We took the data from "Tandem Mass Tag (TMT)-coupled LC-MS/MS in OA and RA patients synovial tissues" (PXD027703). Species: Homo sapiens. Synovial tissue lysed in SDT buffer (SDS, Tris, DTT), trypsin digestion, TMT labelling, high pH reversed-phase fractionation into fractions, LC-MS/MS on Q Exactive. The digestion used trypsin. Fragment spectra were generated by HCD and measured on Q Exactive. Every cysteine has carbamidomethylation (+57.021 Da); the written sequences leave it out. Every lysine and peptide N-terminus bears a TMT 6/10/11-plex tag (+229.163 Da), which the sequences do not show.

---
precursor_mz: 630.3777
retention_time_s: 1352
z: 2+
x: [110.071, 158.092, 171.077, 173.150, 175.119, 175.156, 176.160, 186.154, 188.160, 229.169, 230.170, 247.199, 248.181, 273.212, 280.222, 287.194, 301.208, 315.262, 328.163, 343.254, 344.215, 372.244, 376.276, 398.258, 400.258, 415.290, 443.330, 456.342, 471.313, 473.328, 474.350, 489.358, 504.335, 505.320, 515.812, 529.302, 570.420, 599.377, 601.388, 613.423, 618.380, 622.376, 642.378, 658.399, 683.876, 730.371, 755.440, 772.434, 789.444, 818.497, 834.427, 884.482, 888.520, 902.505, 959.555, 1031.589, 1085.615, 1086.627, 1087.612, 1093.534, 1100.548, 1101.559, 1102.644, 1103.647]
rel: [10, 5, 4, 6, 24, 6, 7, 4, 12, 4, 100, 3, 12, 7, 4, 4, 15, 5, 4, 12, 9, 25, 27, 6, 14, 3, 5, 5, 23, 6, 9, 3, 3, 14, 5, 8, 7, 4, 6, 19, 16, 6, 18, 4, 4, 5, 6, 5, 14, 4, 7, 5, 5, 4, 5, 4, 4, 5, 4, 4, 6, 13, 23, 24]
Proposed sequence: AAVFHEK
Probability correct: 0.99
Other contenders: -
Modifications: only the fixed ones; Elemental formula: C53[13C]8H96N12[15N]2O14; Precursor error: -2.5 ppm; Explained intensity: 45%; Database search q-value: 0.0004; Protein match: Collagen alpha-2(VI) chain (COL6A2, P12110); Residues: 994-1000; Protein's organism: Homo sapiens; Neutral mass: 1258.741 Da; Stretches of unproven order: none
Assigned peaks:
110.071: immonium H
230.170: whole tag
273.212: a1
301.208: b1
372.244: b2
376.276: y1
471.313: b3
505.320: y2
618.380: b4
642.378: y3
755.440: b5
789.444: y4
884.482: b6
888.520: y5
959.555: y6